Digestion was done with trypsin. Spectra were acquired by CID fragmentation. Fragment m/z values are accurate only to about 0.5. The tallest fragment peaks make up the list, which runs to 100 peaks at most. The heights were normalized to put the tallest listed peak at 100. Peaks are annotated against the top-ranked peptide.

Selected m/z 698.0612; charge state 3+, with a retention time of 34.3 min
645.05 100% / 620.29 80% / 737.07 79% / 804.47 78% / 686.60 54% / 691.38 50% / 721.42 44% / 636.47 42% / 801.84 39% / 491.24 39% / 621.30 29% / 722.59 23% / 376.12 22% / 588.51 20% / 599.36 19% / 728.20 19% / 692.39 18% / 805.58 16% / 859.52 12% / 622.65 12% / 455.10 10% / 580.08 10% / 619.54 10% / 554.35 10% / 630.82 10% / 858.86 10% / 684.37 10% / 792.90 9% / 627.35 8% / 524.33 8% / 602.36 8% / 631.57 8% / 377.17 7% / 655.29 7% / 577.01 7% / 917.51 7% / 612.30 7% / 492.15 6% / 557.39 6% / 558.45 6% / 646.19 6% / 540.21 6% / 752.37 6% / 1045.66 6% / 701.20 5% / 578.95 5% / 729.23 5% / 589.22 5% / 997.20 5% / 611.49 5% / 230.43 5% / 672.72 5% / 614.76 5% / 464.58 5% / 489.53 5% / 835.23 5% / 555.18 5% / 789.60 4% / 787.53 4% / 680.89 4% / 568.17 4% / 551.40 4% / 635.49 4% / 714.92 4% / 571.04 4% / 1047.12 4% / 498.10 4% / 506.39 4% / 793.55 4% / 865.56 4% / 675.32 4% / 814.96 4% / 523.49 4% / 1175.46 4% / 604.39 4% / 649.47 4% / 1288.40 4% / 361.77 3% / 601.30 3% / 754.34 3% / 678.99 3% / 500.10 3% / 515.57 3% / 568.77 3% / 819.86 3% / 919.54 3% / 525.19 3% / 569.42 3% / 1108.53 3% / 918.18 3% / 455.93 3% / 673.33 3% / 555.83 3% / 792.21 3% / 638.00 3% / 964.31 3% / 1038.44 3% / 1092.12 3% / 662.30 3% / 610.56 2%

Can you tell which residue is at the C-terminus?
Lysine, K.

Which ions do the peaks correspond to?
y1 = 376.12 | y2 = 491.24 | y3 = 620.29 | y4 = 691.38 | y5 = 804.47 | y6 = 917.51 | y7 = 1045.66 | y10^2 = 686.60 | b4 = 721.42 | b7^2 = 524.33 | b8^2 = 588.51 | b9^2 = 645.05 | b11^2 = 737.07 | b12^2 = 801.84 | b13^2 = 858.86 | y3-18 = 602.36 | y4-18 = 673.33 | b11-18^2 or b11-17^2 = 728.20 | b12-17^2 or b12-18^2 = 792.90 | y1+i = 377.17 | y2+i = 492.15 | y3+i = 621.30 | y4+i = 692.39 | b4+i = 722.59 | y5+i = 805.58

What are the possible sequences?
YSLK[TMT6plex]PNDQILAEDK[TMT6plex] (confident, 99%)

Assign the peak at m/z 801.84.
m/z 801.84 = b12^2; the first 12 residues (YSLKPNDQILAE), charge 2+.

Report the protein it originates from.
Adenosine kinase (ADK, P55263, Homo sapiens), residues 48 to 61 (shared; other genes: 1).